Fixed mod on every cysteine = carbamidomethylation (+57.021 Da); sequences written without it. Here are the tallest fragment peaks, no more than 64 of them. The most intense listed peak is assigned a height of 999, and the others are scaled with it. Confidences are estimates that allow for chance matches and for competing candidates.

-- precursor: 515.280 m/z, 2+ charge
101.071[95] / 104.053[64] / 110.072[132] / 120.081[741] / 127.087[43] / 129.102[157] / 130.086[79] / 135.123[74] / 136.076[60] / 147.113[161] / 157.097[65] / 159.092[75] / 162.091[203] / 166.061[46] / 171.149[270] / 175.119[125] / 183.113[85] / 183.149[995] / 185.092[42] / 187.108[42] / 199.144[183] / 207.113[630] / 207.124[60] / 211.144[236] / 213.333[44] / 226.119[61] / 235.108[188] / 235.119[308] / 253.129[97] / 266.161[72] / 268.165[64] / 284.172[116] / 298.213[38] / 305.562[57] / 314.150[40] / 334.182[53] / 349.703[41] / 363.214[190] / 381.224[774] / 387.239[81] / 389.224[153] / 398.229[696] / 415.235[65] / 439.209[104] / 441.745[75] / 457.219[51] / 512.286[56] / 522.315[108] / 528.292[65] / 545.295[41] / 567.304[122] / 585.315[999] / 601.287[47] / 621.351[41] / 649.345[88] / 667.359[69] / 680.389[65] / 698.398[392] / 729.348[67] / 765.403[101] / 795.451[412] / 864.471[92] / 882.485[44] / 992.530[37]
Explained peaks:
y1 147.113
y2 284.172
y3 381.224
y4 528.292
y5 585.315
y6 698.398
y6²⁺ 349.703
y7 795.451
y7²⁺ 398.229
y8 882.485
y8²⁺ 441.745
b2 235.108
y1-H2O 129.102
y1-NH3 130.086
y2-H2O 266.161
y3-H2O 363.214
y8-H2O 864.471
b3-H2O 314.150
a2 207.113
internal-SP-CO 157.097
internal-PI-CO 183.149
internal-SP 185.092
internal-PH-CO 207.124
internal-PI 211.144
internal-PH 235.119
internal-PIG 268.165
internal-PIGF 415.235
internal-GFPH 439.209
internal-PIGFP 512.286
internal-PIGFPH 649.345
imm. H 110.072
imm. F 120.081
Suggested sequence: FSPIGFPHK - 0.99
Mods: none
Theoretical neutral mass: 1028.5444 Da
Cleavages seen: 8 of 8
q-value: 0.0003
Protein: Clusterin (Clu, Q06890)
Protein's organism: Mus musculus
Specificity: one end was not made by the enzyme
Order not fixed by the main ion series: none

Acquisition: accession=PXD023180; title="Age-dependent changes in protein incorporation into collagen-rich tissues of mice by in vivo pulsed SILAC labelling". The sample material stems from Mus musculus. Sample details: treatment: pulsed SILAC heavy lysine diet. The protease here was trypsin. Fragmentation mode: HCD.